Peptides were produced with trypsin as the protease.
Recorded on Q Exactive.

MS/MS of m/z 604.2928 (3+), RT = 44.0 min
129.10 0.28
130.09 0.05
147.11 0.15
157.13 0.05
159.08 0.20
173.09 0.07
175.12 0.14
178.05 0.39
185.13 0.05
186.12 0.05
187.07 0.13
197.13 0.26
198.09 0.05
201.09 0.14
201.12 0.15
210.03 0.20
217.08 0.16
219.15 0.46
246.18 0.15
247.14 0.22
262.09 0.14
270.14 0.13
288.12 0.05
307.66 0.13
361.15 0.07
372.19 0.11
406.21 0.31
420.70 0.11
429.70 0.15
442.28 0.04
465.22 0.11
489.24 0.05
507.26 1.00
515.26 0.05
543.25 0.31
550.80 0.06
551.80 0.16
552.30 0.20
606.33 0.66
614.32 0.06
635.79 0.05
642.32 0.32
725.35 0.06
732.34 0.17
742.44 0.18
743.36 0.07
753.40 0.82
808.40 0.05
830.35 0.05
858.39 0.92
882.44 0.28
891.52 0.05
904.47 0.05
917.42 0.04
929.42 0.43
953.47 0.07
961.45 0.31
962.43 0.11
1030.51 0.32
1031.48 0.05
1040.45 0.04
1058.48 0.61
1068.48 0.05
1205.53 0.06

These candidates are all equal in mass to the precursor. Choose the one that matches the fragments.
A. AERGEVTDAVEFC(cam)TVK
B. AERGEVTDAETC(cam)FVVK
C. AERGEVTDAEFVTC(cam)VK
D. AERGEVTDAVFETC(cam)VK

The answer is C. Match counts for b and y ions: 14 for A, 15 for B, 19 for C and 15 for D.

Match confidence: very strong
Peak annotations: 507.26 = y_4, 858.39 = b_8, 753.40 = y_6, 606.33 = y_5, 1058.48 = b_10, 219.15 = internal-FV-CO, 929.42 = b_9, 642.32 = b_6, 406.21 = y_3, 543.25 = b_5, 882.44 = y_7, 129.10 = y_1-H2O, 247.14 = internal-FV, 159.08 = internal-GE-CO, 217.08 = internal-TD, 201.12 = internal-VT, 429.70 = b_8^2, 246.18 = y_2, 147.11 = y_1, 201.09 = b_2, 262.09 = internal-TC(cam), 187.07 = internal-GE, 372.19 = b_7^2, 465.22 = b_9^2, 420.70 = b_8-H2O^2, 361.15 = internal-VTC(cam), 743.36 = b_7, 953.47 = y_8, 173.09 = a_2, 725.35 = b_7-H2O, 1205.53 = b_11, 614.32 = a_6, 288.12 = internal-TDA, 489.24 = y_4-H2O, 130.09 = y_1-NH3, 1040.45 = b_10-H2O